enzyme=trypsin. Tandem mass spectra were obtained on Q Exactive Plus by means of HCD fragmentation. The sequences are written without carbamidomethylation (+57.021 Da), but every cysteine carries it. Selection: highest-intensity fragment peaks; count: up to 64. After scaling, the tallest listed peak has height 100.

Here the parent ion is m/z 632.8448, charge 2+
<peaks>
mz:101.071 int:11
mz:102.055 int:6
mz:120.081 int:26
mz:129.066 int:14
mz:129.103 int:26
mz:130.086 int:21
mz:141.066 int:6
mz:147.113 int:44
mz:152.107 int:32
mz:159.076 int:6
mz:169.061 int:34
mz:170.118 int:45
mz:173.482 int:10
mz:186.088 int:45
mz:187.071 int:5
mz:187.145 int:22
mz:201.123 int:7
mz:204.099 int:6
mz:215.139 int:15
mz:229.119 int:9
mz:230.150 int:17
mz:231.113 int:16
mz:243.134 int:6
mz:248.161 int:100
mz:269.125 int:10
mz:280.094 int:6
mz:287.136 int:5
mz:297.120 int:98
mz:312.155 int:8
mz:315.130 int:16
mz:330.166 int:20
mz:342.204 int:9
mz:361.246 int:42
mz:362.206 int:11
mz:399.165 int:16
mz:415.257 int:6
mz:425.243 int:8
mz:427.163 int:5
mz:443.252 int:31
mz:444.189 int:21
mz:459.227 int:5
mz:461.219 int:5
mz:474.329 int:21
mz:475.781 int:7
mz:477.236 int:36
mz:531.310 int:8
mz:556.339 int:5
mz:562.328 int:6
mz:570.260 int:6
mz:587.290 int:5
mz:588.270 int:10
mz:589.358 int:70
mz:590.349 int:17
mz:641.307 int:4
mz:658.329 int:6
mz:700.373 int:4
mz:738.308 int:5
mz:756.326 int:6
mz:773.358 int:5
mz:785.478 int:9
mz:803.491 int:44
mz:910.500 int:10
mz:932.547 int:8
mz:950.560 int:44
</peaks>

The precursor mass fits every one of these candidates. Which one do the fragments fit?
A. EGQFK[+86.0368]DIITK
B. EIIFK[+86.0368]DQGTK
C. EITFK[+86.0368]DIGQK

A

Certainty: probable, 90%
Peak assignments: 248.16 is y2; 297.12 is b3-H2O; 589.36 is y5; 186.09 is internal-GQ; 950.56 is y7; 803.49 is y6; 147.11 is y1; 361.25 is y3; 477.24 is internal-FK[+86.0368]D; 169.06 is b2-H2O; 443.25 is internal-K[+86.0368]DI; 120.08 is Imm-F; 129.10 is y1-H2O; 187.15 is internal-IT-CO; 444.19 is b4-H2O; 130.09 is y1-NH3; 474.33 is y4; 330.17 is internal-K[+86.0368]D; 230.15 is y2-H2O; 315.13 is b3; 215.14 is internal-IT; 101.07 is Imm-Q; 362.21 is internal-FK[+86.0368]; 229.12 is internal-DI; 342.20 is internal-DII; 785.48 is y6-H2O; 932.55 is y7-H2O; 201.12 is internal-DI-CO; 475.78 is y7++; 159.08 is a2; 102.06 is a1; 556.34 is internal-K[+86.0368]DII; 187.07 is b2; 287.14 is a3